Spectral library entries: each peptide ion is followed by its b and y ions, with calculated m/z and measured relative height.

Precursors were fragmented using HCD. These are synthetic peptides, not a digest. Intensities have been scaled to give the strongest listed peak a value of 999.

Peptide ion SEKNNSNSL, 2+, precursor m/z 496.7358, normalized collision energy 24
431.1885/999 b8(2+)
776.3897/940 y7
219.1339/763 y2
774.3376/631 b7
217.0819/613 b2
132.1019/567 y1
660.2947/450 b6

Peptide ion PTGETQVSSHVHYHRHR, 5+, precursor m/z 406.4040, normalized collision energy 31
502.7679/999 y7(2+)
439.2220/997 y10(3+)
453.2337/812 y6(2+)
658.3294/548 y10(2+)
571.2974/521 y8(2+)
381.2007/487 y8(3+)
385.1718/445 b4
175.1190/444 y1
614.8134/325 y9(2+)
472.2448/275 y11(3+)
410.2113/260 y9(3+)
199.1077/224 b2
384.7043/209 y5(2+)
256.1292/201 b3
312.1779/180 y2
614.2780/158 b6

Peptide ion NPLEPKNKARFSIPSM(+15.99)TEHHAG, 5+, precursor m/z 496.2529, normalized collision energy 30
491.7060/999 y9(2+)
496.7798/752 b9(2+)
560.6458/502 b15(3+)
421.1942/426 y4
651.2845/402 y6
325.1870/355 b3
675.3425/293 y18(3+)
147.0764/269 y2
284.1353/236 y3
340.1923/220 b6(2+)
550.2368/194 y5
212.1030/185 b2
328.1397/177 y9(3+)
600.2933/94 y16(3+)
885.3519/93 y8
519.5807/93 y14(3+)
798.3199/83 y7
326.1459/73 y6(2+)
982.4047/73 y9
443.1796/68 y8(2+)
399.6636/66 y7(2+)
211.1008/57 y4(2+)

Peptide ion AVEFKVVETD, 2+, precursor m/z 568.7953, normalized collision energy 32
171.1128/999 b2
235.0925/848 y2
966.4778/491 y8
134.0448/438 y1
837.4352/300 y7
300.1554/297 b3
674.3872/290 b6
690.3668/207 y6
902.4982/201 b8
773.4556/195 b7
447.2238/78 b4
364.1351/71 y3
575.3188/65 b5

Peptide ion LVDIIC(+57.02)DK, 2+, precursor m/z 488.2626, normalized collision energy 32
763.3655/999 y6
422.1704/472 y3
535.2545/290 y4
213.1598/226 b2
147.1128/213 y1
862.4339/171 y7
648.3385/159 y5
328.1867/159 b3
262.1397/104 y2
441.2708/21 b4
431.7206/4 y7(2+)
554.3548/4 b5
324.6729/3 y5(2+)

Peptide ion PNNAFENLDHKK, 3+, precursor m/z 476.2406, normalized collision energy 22
665.3309/999 y11(2+)
608.3094/755 y10(2+)
527.2936/322 y4
640.8046/300 b11(2+)
212.1030/291 b2
397.1830/262 b4
377.7140/216 y6(2+)
206.6370/200 y3(2+)
754.4206/193 y6
544.2514/183 b5
787.3369/182 b7
551.2880/177 y9(2+)
515.7695/174 y8(2+)
673.2940/144 b6
147.1128/136 y1
640.3777/116 y5
412.2667/112 y3
326.1459/89 b3
1015.4479/80 b9
576.7571/63 b10(2+)
883.4632/62 y7
442.2352/57 y7(2+)
275.2078/55 y2
320.6925/44 y5(2+)
1030.5316/26 y8
264.1505/23 y4(2+)

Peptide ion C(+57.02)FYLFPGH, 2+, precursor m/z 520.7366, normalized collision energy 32
310.1510/999 y3
156.0768/373 y1
457.2194/283 y4
308.1064/270 b2
471.1697/178 b3
213.0982/153 y2
733.3668/113 y6
570.3035/50 y5
229.1133/22 y4(2+)
584.2537/16 b4
880.4352/13 y7